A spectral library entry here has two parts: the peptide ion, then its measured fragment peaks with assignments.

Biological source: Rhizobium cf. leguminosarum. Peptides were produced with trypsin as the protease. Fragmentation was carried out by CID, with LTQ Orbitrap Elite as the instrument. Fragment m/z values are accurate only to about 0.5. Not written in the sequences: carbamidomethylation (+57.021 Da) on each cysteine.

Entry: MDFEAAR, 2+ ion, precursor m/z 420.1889
- 119.84 : 1
- 152.90 : 1
- 157.91 : 2
- 173.93 : 4
- 174.93 : 16 y1+
- 180.92 : 3
- 200.91 : 10
- 201.85 : 2
- 218.91 : 11 a2+
- 229.91 : 1
- 245.99 : 6 y2+
- 246.92 : 41 b2+
- 247.88 : 2
- 264.94 : 2
- 274.10 : 1
- 274.92 : 2
- 277.08 : 3
- 279.96 : 2
- 289.95 : 2
- 297.06 : 8 y5++
- 297.58 : 2
- 300.08 : 3 y3-NH3+
- 300.60 : 2
- 306.03 : 24
- 306.79 : 1
- 317.03 : 20 y3+
- 318.03 : 2
- 337.08 : 2
- 341.60 : 66
- 341.99 : 22
- 348.02 : 3
- 355.79 : 2
- 370.11 : 1
- 384.14 : 3
- 384.66 : 1
- 385.02 : 1
- 386.93 : 1
- 391.10 : 3
- 391.68 : 1
- 392.05 : 1
- 394.03 : 12 b3+
- 394.92 : 1 b3+ 13C
- 396.10 : 7
- 396.53 : 2
- 402.26 : 4
- 403.04 : 21
- 404.09 : 1
- 410.42 : 2
- 411.10 : 45 parent-H2O++
- 411.52 : 19
- 412.57 : 1
- 428.12 : 1
- 446.17 : 25 y4+
- 447.05 : 4 y4+ 13C
- 477.09 : 3
- 488.16 : 5
- 495.18 : 1
- 499.19 : 1
- 502.22 : 10
- 503.12 : 2
- 505.03 : 4 b4-H2O+
- 505.96 : 1 b4-H2O+ 13C
- 512.31 : 1
- 516.17 : 15
- 516.97 : 2
- 521.25 : 2
- 521.72 : 2
- 523.11 : 8 b4+
- 524.09 : 1 b4+ 13C
- 547.12 : 2
- 581.19 : 1
- 592.41 : 1
- 593.21 : 100 y5+
- 594.20 : 25
- 597.13 : 2
- 599.28 : 6
- 600.20 : 3
- 630.27 : 2
- 647.25 : 4 b6-H2O+
- 664.45 : 2
- 665.21 : 2 b6+
- 666.17 : 1 b6+ 13C
- 690.24 : 3 y6-H2O+
- 691.08 : 1 y6-H2O+ 13C
- 696.26 : 2
- 708.34 : 47 y6+
- 709.22 : 13 y6+ 13C
How sure: high, 99%

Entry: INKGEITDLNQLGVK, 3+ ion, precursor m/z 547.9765
- 200.89 : 10
- 257.91 : 9
- 288.98 : 9
- 303.08 : 21 y3+
- 316.94 : 17
- 330.07 : 11
- 339.09 : 16 b3-NH3+
- 356.05 : 9 b3+
- 356.98 : 9
- 362.96 : 11
- 378.59 : 12 b7++
- 383.07 : 8
- 386.10 : 11 y7++
- 412.53 : 47
- 413.04 : 12
- 416.18 : 23 y4+
- 418.10 : 9
- 436.09 : 41 b8++
- 436.58 : 14
- 443.65 : 14 y8++
- 469.02 : 16
- 469.59 : 17
- 474.12 : 35
- 474.60 : 12
- 478.68 : 32
- 479.17 : 12
- 483.67 : 11
- 486.15 : 12
- 492.64 : 34 b9++
- 493.10 : 13
- 494.15 : 37 y9++
- 494.70 : 22
- 495.04 : 32
- 495.53 : 9
- 496.11 : 13
- 505.09 : 29
- 505.62 : 15
- 515.25 : 8
- 525.15 : 10 b5-NH3+
- 526.17 : 15
- 527.19 : 18 y5-NH3+
- 529.08 : 15
- 529.27 : 10
- 530.15 : 17
- 530.57 : 9
- 536.16 : 28
- 536.52 : 22
- 536.77 : 15
- 538.11 : 39
- 538.62 : 38
- 539.03 : 19
- 551.13 : 8
- 613.68 : 20 b11++
- 614.26 : 10
- 633.19 : 38
- 634.21 : 12
- 641.35 : 9
- 643.18 : 13
- 655.19 : 31 b6+
- 656.26 : 18
- 658.32 : 100 y6+
- 659.29 : 25 y6+ 13C
- 670.34 : 11 b12++
- 670.68 : 13
- 677.27 : 9
- 678.09 : 8
- 691.71 : 12
- 692.36 : 10
- 695.36 : 14
- 698.69 : 9
- 699.15 : 17
- 707.79 : 28 y13++
- 708.27 : 14
- 725.21 : 12
- 737.22 : 35
- 738.28 : 21
- 739.35 : 26
- 739.77 : 15
- 740.21 : 17
- 748.34 : 25 b14++
- 748.80 : 21
- 756.31 : 23 b7+
- 757.04 : 9
- 757.37 : 8
- 761.33 : 21
- 764.79 : 42 y14++
- 765.19 : 11
- 765.47 : 10
- 771.38 : 24 y7+
- 772.42 : 18
- 824.22 : 15
- 825.23 : 9
- 836.30 : 14
- 871.29 : 28 b8+
- 872.36 : 16 b8+ 13C
- 886.40 : 31 y8+
- 887.45 : 15 y8+ 13C
- 937.30 : 14
- 938.38 : 13
- 984.43 : 10 b9+
How sure: high, 99%

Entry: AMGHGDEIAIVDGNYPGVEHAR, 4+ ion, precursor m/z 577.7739
- 184.92 : 7
- 212.99 : 4
- 272.08 : 4
- 383.07 : 5
- 392.02 : 4
- 399.15 : 3
- 406.08 : 5
- 406.51 : 3
- 409.12 : 4
- 418.92 : 3
- 427.56 : 6
- 432.49 : 5
- 434.08 : 10
- 437.03 : 7
- 438.51 : 10
- 439.18 : 7
- 441.60 : 11 b9++
- 442.07 : 11
- 455.68 : 4
- 471.66 : 4
- 476.11 : 11
- 476.52 : 8
- 476.83 : 4
- 478.22 : 6
- 480.10 : 4
- 484.11 : 8
- 484.70 : 5
- 489.61 : 4
- 491.22 : 3
- 492.13 : 4
- 498.12 : 18 b10++
- 498.76 : 5
- 499.89 : 6
- 512.24 : 6 y4+
- 514.35 : 3
- 519.17 : 5
- 521.62 : 3
- 522.09 : 5
- 531.45 : 3
- 533.70 : 4
- 534.00 : 4
- 536.31 : 5
- 537.17 : 5
- 542.28 : 3
- 545.22 : 4
- 545.74 : 5
- 547.19 : 10
- 547.69 : 22 b11++
- 548.09 : 14
- 549.24 : 6
- 550.18 : 52 y10++
- 550.69 : 20
- 551.33 : 3
- 559.17 : 3
- 560.22 : 13
- 560.72 : 3
- 563.18 : 4
- 568.22 : 6
- 568.76 : 49
- 569.20 : 50 b6+
- 592.19 : 4
- 605.26 : 22 b12++
- 605.63 : 7
- 607.70 : 70 y11++
- 608.20 : 41
- 608.62 : 10
- 618.27 : 5
- 631.46 : 3
- 634.27 : 7
- 642.27 : 7
- 648.77 : 10
- 657.26 : 53 y12++
- 657.73 : 28
- 658.20 : 13
- 667.56 : 18
- 684.21 : 6
- 713.92 : 20 y13++
- 714.42 : 12
- 717.27 : 5
- 718.86 : 4
- 720.35 : 6
- 729.25 : 3
- 744.37 : 4
- 749.41 : 8 y14++
- 749.71 : 7
- 760.41 : 100
- 760.84 : 64
- 765.39 : 7 y7+
- 783.96 : 4
- 799.48 : 4
- 811.28 : 10 b8+
- 856.34 : 4
- 857.35 : 4
- 882.36 : 26 b9+
- 883.32 : 13 b9+ 13C
- 956.45 : 3
- 979.43 : 3
- 981.37 : 4
- 995.45 : 9 b10+
- 996.35 : 5 b10+ 13C
How sure: high, 99%